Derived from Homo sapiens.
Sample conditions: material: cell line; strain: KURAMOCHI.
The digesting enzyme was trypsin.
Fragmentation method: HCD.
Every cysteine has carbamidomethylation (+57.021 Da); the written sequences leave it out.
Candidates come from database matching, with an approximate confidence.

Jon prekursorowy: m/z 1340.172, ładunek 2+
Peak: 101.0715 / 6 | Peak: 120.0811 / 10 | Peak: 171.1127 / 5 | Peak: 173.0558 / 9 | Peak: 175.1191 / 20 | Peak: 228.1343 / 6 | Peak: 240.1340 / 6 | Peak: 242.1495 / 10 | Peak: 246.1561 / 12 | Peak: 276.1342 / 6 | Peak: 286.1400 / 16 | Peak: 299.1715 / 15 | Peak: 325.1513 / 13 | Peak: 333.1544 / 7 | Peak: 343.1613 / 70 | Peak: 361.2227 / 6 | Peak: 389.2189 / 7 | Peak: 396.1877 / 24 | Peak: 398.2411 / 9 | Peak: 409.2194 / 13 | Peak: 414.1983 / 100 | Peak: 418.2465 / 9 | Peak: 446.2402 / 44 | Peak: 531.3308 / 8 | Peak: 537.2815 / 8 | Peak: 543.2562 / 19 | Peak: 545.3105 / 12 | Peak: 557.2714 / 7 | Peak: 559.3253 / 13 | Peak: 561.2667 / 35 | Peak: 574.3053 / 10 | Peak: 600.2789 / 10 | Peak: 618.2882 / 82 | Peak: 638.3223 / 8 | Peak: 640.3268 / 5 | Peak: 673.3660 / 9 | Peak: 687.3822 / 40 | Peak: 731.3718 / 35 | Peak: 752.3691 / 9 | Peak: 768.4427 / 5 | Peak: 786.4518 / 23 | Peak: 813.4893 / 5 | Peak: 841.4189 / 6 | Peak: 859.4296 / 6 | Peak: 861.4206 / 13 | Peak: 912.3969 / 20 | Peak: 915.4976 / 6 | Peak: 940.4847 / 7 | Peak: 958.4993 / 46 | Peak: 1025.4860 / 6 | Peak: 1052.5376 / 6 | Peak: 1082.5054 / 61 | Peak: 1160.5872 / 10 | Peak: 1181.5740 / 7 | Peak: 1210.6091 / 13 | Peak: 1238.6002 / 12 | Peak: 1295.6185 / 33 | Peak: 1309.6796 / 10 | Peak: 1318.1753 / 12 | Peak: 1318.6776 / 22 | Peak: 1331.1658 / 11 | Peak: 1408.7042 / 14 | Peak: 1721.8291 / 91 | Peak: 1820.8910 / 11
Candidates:
  (+43.01)-ELGAFGLQVPSELGGVGLCNTQYAR (99%)
Formula: C116H183N33O38S; Calculated monoisotopic mass: 2678.3123 Da; Protein: Very long-chain specific acyl-CoA dehydrogenase, mitochondrial (ACADVL, P49748); Species: Homo sapiens; Precursor neutral mass: 2678.329 Da; Stretches of unproven order: P10-E12
Labelled peaks: 175.1191 y1 +R | 246.1561 y2 +A | 409.2194 y3 +Y | 537.2815 y4 +Q | 638.3223 y5 +T | 752.3691 y6 +N | 912.3969 y7 +C | 1025.4860 y8 +L | 1082.5054 y9 +G | 1181.5740 y10 +V | 1238.6002 y11 +G | 1295.6185 y12 +G | 1408.7042 y13 +L | 1721.8291 y16 +PSE | 861.4206 y16²⁺ | 1820.8910 y17 +V | 173.0558 b1 +(+43.01)-E | 286.1400 b2 +L | 343.1613 b3 +G | 414.1983 b4 +A | 561.2667 b5 +F | 618.2882 b6 +G | 731.3718 b7 +L | 859.4296 b8 +Q | 958.4993 b9 +V | 325.1513 b3-H2O | 396.1877 b4-H2O | 543.2562 b5-H2O | 600.2789 b6-H2O | 841.4189 b8-H2O | 940.4847 b9-H2O | 1331.1658 precursor-H2O²⁺ | 171.1127 LG internal | 228.1343 QV internal | 242.1495 LQ internal | 276.1342 GAF internal | 299.1715 GLQ internal | 333.1544 GAFG internal | 389.2189 LGAF internal | 398.2411 GLQV internal | 446.2402 FGLQ internal | 101.0715 imm Q | 120.0811 imm F